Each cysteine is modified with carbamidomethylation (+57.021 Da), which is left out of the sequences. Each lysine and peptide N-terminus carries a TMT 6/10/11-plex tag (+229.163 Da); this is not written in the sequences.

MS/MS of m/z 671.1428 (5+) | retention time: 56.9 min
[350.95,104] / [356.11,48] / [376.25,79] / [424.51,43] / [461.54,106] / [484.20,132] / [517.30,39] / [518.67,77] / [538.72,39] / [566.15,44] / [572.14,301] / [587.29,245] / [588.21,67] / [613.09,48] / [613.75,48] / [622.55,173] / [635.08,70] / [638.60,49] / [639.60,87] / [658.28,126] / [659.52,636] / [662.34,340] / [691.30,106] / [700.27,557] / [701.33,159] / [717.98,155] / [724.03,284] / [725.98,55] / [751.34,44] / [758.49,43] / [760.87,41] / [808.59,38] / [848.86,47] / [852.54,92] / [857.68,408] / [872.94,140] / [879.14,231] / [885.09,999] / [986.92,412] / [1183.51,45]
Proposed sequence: AGDNIPEEQPVASTPTTVS(+79.97)DGENKK
Estimated confidence: more likely than not, 80%
Competing matches: AGDNIPEEQPVASTPTT(+79.97)VSDGENKK (less likely, 5%)
From protein: Thioredoxin-related transmembrane protein 2 (TMX2, Q9Y320)
Taxon: Homo sapiens
Measured neutral mass: 3350.678 Da
Peak assignments (top candidate): 376.25: y1; 424.51: y3²⁺; 517.30: y5²⁺; 758.49: y9²⁺; 857.68: y11²⁺; 986.92: y14²⁺; 724.03: y16³⁺; 885.09: y20³⁺; 587.29: b4; 700.27: b5; 350.95: b5²⁺; 1183.51: b9; 725.98: b12²⁺; 808.59: y11-H3PO4²⁺; 658.28: y7²⁺ or y14³⁺; 691.30: y16-H3PO4³⁺ or y15³⁺; 588.21: b4 13C; 701.33: b5 13C

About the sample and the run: Taxonomy: Homo sapiens. Cleaved with trypsin. The mass spectrometer used was Orbitrap Fusion Lumos, with CID as the fragmentation method. Low-resolution MS/MS; allow 0.5 m/z on fragment masses.